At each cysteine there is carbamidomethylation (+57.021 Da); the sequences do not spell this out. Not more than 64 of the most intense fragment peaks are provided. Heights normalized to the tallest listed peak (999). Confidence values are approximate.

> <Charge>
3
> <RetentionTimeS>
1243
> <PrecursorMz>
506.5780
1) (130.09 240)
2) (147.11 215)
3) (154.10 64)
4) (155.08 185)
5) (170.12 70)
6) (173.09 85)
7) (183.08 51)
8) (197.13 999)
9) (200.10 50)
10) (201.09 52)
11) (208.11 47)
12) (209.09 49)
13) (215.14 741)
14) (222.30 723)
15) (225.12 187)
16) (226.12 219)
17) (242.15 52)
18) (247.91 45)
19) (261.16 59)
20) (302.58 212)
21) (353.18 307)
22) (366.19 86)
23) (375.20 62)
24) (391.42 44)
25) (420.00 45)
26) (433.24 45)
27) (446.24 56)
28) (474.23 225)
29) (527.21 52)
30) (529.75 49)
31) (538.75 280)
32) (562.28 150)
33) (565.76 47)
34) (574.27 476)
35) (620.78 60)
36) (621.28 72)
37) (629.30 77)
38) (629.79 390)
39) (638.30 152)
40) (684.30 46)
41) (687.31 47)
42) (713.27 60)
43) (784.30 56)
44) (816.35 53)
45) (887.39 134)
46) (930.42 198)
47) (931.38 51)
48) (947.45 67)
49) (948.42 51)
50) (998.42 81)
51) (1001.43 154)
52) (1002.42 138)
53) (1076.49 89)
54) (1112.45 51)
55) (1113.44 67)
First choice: EIQAETDREAGGNK (0.99)
PTMs: none
Elemental formula: C60H100N20O26
Bond coverage: 9 of 13
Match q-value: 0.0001
Observed mass: 1516.712 Da
Residues whose order the peaks leave open: E1-I2, T6-D7, R8-E9
Interpreted peaks: 215.14 a2, 574.27 y11++, 629.79 y12-NH3++, 353.18 b3-H2O, 538.75 y10++, 130.09 y1-NH3, 474.23 y9++, 147.11 y1, 930.42 y9-NH3, 225.12 b2-H2O, 638.30 y12++, 1076.49 y10, 366.19 y7++, 173.09 internal AE-CO, 629.30 b12++, 621.28 b12-NH3++ isotope, 947.45 y9, 375.20 y4, 620.78 b12-NH3++, 261.16 y2, 446.24 y5, 201.09 internal AE, 242.15 internal IQ, 183.08 internal AE-H2O, 200.10 internal QA, 529.75 y10-H2O++, 565.76 y11-NH3++

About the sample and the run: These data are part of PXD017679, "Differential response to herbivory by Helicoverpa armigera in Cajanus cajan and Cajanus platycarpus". Biological source: Cajanus cajan. Conditions of this sample: material: leaf. Digestion enzyme: trypsin. Acquisition instrument: Q Exactive HF.